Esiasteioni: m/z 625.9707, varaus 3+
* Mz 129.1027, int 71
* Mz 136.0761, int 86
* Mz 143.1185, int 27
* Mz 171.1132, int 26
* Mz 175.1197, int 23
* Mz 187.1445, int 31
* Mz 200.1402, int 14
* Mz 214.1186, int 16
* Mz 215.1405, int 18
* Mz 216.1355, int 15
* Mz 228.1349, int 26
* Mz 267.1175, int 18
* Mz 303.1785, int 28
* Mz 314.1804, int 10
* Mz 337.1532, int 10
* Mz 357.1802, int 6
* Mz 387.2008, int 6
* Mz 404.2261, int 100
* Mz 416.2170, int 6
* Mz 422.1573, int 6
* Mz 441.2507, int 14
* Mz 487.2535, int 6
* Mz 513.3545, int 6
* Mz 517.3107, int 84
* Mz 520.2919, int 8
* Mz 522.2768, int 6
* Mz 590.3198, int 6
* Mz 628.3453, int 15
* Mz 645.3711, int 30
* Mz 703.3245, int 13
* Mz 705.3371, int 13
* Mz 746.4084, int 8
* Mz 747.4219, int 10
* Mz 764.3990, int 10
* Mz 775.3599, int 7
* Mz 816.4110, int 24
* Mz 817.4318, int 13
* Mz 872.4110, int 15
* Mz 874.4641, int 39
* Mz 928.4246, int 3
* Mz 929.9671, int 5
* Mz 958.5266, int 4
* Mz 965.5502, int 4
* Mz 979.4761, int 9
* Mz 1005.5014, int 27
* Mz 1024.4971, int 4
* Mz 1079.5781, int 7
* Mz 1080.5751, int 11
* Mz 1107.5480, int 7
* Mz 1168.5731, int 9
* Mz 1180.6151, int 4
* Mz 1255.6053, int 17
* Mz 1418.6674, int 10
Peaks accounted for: 136.0761: imm Y, 129.1027: y1-H2O, 874.4641: y8, 143.1185: a2, 1005.5014: y9, 171.1132: b2, 228.1349: b3, 1255.6053: y11, 214.1186: internal-GGV, 200.1402: a3, 817.4318: y7, 1418.6674: y12, 1168.5731: y10, 746.4084: y6, 775.3599: y13(2+), 357.1802: internal-EQV
Interpretation: LGGVMYSYMGADEQVKK
Estimated probability: 99%
Mods: none
Elemental formula: C82H130N20O26S2
Calculated monoisotopic mass: 1874.8907 Da
Precursor mass error: -0.2 ppm
Intensity explained: 41%
Source protein: Glideosome-associated connector (PF3D7_1361800, A0A5K1K8J3)
Organism: Plasmodium falciparum
Neutral mass: 1874.890 Da
Stretches of unproven order: L1-G2, D12-K17

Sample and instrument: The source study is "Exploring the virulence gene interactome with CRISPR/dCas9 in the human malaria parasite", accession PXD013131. The material is from Plasmodium falciparum 3D7. The sample: strain: 3D7. Proteolysis: trypsin. Acquisition: HCD on Q Exactive HF-X.